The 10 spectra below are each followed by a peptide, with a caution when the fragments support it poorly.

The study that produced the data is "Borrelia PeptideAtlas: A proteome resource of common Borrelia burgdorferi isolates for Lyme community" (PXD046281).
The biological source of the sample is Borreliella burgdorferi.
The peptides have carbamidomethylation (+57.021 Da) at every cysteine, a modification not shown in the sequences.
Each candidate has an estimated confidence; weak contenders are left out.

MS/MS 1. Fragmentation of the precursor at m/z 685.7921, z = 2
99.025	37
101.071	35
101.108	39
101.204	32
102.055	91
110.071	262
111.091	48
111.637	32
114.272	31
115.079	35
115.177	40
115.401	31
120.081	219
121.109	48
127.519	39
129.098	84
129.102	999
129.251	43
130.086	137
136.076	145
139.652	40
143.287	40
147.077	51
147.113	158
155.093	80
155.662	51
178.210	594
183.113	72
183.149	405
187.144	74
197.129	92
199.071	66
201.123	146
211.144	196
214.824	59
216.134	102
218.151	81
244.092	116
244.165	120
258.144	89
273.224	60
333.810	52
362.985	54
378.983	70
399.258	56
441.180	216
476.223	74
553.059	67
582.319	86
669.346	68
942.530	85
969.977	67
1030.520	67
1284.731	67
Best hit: none found

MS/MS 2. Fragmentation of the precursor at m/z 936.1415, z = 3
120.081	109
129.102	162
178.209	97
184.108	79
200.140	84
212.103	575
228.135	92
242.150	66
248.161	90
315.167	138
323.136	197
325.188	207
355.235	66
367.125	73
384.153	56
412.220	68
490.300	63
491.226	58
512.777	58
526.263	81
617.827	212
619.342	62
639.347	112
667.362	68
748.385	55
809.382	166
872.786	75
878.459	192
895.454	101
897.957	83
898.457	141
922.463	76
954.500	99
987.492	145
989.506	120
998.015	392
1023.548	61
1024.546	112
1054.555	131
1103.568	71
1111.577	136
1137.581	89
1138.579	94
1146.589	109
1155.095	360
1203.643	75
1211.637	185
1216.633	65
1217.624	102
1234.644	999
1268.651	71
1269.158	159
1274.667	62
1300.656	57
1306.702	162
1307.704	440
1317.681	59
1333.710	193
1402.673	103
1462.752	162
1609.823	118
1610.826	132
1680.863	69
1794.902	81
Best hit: not identified

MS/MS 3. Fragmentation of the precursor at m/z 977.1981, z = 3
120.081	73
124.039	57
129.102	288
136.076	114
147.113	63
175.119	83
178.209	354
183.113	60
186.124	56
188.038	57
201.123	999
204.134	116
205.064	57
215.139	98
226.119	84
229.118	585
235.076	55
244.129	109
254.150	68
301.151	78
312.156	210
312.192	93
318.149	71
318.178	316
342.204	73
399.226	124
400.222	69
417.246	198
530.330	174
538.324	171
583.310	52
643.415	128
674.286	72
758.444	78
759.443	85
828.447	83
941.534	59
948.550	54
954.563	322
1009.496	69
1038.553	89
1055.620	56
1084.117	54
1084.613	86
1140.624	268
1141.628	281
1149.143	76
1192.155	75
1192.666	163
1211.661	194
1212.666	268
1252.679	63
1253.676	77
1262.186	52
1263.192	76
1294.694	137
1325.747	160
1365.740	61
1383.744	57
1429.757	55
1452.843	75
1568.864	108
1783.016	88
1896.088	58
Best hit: DILGM[Oxidation]SEGTIITLDKLAGEPVDILVNGK isolated at M+2 - very strong, 99%
Order not shown by the fragments: D1-I2, M5-D14, K15-L16, G18-E19, P20-V21
Labelled peaks: 129.102 (y1-H2O), 147.113 (y1), 186.124 (y2-H2O), 201.123 (a2), 204.134 (y2), 205.064 (internal GM[Oxidation]), 215.139 (internal TI), 229.118 (b2), 235.076 (internal M[Oxidation]S), 244.129 (internal DK), 301.151 (y3-NH3), 312.156 (internal PVD), 318.149 (internal LGM[Oxidation]), 318.178 (y3), 342.204 (b3), 399.226 (b4), 400.222 (y4-NH3), 417.246 (y4), 530.330 (y5), 538.324 (internal PVDIL), 643.415 (y6), 758.444 (y7), 759.443 (y7+i), 954.563 (y9), 1140.624 (y11), 1141.628 (y11+i), 1211.661 (y12), 1212.666 (y12+i), 1452.843 (y14)

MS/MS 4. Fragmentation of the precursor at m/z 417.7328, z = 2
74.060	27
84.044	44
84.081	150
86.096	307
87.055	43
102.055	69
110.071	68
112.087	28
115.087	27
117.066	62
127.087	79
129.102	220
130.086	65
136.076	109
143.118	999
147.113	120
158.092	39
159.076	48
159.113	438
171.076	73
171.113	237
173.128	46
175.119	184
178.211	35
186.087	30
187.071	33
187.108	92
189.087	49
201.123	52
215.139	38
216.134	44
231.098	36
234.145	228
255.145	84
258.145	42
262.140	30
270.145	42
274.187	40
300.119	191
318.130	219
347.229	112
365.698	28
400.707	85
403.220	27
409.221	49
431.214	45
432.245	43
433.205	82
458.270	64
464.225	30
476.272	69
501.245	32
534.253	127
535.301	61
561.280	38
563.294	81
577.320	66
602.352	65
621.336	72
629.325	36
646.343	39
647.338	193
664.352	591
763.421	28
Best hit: [Acetyl]-KSTEISK - very strong, 99%
Order not shown by the fragments: none
Labelled peaks: 74.060 (T immonium), 84.044 (E-H2O immonium), 84.081 (K-NH3 immonium), 86.096 (L/I immonium), 102.055 (E immonium), 129.102 (y1-H2O), 130.086 (y1-NH3), 143.118 (a1), 147.113 (y1), 171.076 (internal ST-H2O), 171.113 (b1), 173.128 (internal IS-CO), 189.087 (internal ST), 201.123 (internal IS), 216.134 (y2-H2O), 231.098 (internal TE), 234.145 (y2), 258.145 (b2), 300.119 (internal STE-H2O), 318.130 (internal STE), 347.229 (y3), 409.221 (precursor-NH3^2), 431.214 (internal STEI), 476.272 (y4), 577.320 (y5), 646.343 (y6-H2O), 664.352 (y6)

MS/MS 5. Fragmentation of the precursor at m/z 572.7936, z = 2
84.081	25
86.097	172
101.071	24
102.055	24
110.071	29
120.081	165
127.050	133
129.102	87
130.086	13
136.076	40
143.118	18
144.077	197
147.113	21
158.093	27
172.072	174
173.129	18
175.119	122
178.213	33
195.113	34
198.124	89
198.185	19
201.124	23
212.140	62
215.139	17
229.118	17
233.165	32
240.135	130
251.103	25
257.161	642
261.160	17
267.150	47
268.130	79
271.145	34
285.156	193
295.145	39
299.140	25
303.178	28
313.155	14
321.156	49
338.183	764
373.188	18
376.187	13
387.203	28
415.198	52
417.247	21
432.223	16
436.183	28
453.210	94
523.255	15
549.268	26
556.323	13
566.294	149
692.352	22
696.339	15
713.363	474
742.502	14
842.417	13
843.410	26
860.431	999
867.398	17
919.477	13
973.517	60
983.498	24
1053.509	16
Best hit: no reliable match

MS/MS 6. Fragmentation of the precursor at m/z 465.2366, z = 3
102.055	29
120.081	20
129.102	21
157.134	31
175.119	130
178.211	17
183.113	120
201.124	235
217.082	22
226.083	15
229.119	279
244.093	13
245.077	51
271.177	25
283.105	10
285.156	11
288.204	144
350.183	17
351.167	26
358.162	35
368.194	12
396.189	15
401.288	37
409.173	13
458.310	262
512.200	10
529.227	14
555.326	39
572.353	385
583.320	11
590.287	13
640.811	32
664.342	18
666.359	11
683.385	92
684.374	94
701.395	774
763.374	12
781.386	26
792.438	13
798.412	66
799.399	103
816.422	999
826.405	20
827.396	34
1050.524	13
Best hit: LDYQDDKN[Deamidated]LIR - strong, 85%; alternatively LDYQ[Deamidated]DDKNLIR - very weak, 10%
The site of the modification is ambiguous.
Order not shown by the fragments: Y3-N8
Labelled peaks for the first candidate: 175.119 (y1), 201.124 (a2), 229.119 (b2), 271.177 (y2-NH3), 288.204 (y2), 401.288 (y3), 640.811 (y10^2)

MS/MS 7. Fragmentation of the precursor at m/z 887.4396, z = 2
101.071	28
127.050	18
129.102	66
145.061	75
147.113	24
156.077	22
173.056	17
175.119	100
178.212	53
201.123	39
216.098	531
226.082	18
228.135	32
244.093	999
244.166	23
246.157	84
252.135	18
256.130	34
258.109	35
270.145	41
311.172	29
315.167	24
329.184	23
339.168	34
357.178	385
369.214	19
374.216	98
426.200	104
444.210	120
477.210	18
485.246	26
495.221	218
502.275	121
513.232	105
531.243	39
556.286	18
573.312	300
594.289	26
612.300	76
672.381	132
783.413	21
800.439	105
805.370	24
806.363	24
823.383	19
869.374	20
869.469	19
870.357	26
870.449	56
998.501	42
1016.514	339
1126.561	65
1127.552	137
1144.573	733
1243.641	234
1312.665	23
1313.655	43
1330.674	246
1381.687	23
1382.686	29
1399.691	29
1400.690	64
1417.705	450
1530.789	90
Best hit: no peptide assigned

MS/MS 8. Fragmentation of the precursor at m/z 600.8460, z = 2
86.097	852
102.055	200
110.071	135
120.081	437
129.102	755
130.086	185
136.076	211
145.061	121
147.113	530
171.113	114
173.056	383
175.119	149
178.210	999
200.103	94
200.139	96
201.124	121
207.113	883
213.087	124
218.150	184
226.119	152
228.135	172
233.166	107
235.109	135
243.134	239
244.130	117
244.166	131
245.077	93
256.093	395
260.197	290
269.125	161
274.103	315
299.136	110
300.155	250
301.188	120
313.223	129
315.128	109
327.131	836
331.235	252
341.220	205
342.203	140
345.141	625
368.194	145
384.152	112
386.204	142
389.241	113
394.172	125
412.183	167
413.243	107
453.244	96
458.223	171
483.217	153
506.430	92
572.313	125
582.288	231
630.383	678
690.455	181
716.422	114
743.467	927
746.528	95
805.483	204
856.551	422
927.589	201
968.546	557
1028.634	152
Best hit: [Acetyl]-ETAIIGEILAK isolated at M+1 - strong, 90%
Order not shown by the fragments: G6-I8
Labelled peaks: 86.097 (L/I immonium), 102.055 (E immonium), 129.102 (y1-H2O), 130.086 (y1-NH3), 147.113 (y1), 200.139 (y2-H2O), 201.124 (y2-NH3), 218.150 (y2), 300.155 (internal IGE), 313.223 (y3-H2O), 331.235 (y3), 413.243 (internal IIGE), 630.383 (y6), 743.467 (y7), 856.551 (y8), 927.589 (y9), 1028.634 (y10)

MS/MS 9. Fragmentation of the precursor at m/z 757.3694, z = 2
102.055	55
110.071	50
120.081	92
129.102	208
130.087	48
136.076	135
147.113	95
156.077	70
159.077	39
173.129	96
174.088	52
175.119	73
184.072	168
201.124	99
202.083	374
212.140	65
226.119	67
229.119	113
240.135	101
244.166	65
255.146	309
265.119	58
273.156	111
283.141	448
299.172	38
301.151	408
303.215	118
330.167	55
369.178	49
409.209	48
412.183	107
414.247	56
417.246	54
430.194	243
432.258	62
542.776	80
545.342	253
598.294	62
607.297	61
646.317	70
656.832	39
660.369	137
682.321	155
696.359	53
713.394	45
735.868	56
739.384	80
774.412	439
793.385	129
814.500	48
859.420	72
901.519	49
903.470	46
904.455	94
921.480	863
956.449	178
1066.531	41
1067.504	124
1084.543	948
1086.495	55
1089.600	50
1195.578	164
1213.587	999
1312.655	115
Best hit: [Acetyl]-GTVEYFNDIERK isolated at M+1 - very strong, 99%
Order not shown by the fragments: G1-T2
Labelled peaks: 102.055 (E immonium), 120.081 (F immonium), 129.102 (y1-H2O), 130.087 (y1-NH3), 136.076 (Y immonium), 147.113 (y1), 173.129 (internal TV-CO), 201.124 (internal TV), 229.119 (internal VE), 303.215 (y2), 330.167 (internal TVE), 414.247 (y3-H2O), 432.258 (y3), 542.776 (y8^2), 545.342 (y4), 598.294 (y9-H2O^2), 607.297 (y9^2), 656.832 (y10^2), 660.369 (y5), 774.412 (y6), 903.470 (y7-H2O), 904.455 (y7-NH3), 921.480 (y7), 1066.531 (y8-H2O), 1084.543 (y8), 1195.578 (y9-H2O), 1213.587 (y9), 1312.655 (y10)

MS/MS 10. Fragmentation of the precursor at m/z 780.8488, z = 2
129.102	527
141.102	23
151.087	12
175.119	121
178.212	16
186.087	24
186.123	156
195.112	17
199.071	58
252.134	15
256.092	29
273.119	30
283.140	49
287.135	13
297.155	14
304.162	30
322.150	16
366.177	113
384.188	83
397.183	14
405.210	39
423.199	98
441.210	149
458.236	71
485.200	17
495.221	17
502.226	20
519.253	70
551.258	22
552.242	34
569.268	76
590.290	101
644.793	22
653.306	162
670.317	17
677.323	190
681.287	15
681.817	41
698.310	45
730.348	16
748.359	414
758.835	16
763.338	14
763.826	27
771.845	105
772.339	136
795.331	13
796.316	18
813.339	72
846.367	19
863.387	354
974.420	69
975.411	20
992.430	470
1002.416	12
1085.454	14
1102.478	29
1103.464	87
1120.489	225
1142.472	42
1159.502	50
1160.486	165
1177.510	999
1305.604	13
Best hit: no reliable match